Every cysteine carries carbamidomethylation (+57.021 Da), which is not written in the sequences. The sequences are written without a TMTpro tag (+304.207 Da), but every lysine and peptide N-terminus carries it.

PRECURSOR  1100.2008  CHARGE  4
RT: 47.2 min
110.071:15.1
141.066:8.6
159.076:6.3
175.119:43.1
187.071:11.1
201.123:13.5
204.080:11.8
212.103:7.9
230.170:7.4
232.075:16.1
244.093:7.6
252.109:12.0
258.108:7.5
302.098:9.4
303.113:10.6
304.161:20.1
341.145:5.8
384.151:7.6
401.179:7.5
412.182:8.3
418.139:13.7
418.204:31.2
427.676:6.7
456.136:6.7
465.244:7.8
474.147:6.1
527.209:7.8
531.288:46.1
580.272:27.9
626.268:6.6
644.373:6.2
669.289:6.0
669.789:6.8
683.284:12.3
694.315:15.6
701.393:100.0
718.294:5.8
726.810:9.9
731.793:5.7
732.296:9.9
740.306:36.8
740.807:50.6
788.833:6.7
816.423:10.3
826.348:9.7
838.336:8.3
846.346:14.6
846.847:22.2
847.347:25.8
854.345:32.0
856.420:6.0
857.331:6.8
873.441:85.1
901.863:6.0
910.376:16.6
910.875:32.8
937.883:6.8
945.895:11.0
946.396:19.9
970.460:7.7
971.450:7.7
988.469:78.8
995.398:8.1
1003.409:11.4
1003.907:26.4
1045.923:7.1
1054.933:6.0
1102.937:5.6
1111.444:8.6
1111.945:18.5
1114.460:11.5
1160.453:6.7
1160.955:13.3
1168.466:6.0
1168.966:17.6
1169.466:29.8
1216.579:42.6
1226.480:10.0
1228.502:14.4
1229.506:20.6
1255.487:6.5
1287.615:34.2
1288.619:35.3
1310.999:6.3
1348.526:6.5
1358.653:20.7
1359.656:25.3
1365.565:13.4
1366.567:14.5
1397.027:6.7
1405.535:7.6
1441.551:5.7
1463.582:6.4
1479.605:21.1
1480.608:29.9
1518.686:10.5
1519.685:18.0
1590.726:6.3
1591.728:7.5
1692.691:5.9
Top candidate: CDNCPYNHNPDQADTDNN[Deamidated]GEGDACAADIDGDGILNER [toss-up]; else CDNCPYNHNPDQADTDNNGEGDACAADIDGDGILNER as its M+1 isotope [long shot]; else CDNCPYNHNPDQADTDN[Deamidated]NGEGDACAADIDGDGILNER [long shot]
Source protein: Thrombospondin-1 (THBS1, P07996); Residues: 774-810; Protein's organism: Homo sapiens
Ions assigned (best match):
ion	m/z
immonium H	110.07
internal-AD-CO	159.08
y1	175.12
internal-AD	187.07
internal-AC-CO	204.08
internal-NP	212.10
internal-AC	232.08
internal-DQ	244.09
internal-NH	252.11
internal-AAD	258.11
internal-N[Deamidated]GE	302.10
internal-ACA	303.11
y2	304.16
internal-PDQ	341.15
y3-NH3	401.18
internal-PDQA	412.18
internal-DACA	418.14
y3	418.20
b1	465.24
internal-PDQAD	527.21
y4	531.29
b2	580.27
internal-PYNHN	626.27
y5	644.37
b8^2+	683.28
b3	694.32
y6	701.39
b9-NH3^2+	731.79
b9-NH3^2+ M+1	732.30
b9^2+	740.31
b9^2+ M+1	740.81
b10^2+	788.83
y7	816.42
a4	826.35
b11^2+	846.35
b11^2+ M+1	846.85
b11^2+ M+2	847.35
b4	854.35
y8-NH3	856.42
y8	873.44
b12-NH3^2+	901.86
b12^2+	910.38
b12^2+ M+1	910.88
b13^2+	945.90
b13^2+ M+1	946.40
y9-H2O	970.46
y9-NH3	971.45
y9	988.47
b14^2+	1003.41
b14^2+ M+1	1003.91
b16-NH3^2+	1102.94
b16^2+	1111.44
b16^2+ M+1	1111.95
b6	1114.46
b17^2+	1168.47
y11	1216.58
b7	1228.50
b7 M+1	1229.51
y12	1287.62
y12 M+1	1288.62
b8-NH3	1348.53
y13	1358.65
y13 M+1	1359.66
b8	1365.57
b8 M+1	1366.57
b9	1479.61
b9 M+1	1480.61
y14	1518.69
y14 M+1	1519.69

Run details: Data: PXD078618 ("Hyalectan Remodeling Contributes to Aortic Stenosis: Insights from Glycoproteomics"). Material from Homo sapiens was analysed. Glycoproteomic profiling of human aortic valve leaflets to study extracellular matrix and proteoglycan (hyalectan) remodeling in calcific aortic valve disease. Control valves from transplant donors were compared with noncalcified and calcified regions of diseased valves, multiplexed by TMTpro labelling with a pooled reference channel. The sample: material: aortic valve leaflet; extract: guanidine HCl extract, glycopeptide enriched (HILIC-Z); multiplexed groups: control valve, noncalcified and calcified regions of diseased valve, pooled reference. The protease here was trypsin. Data were collected with HCD fragmentation on Orbitrap Ascend.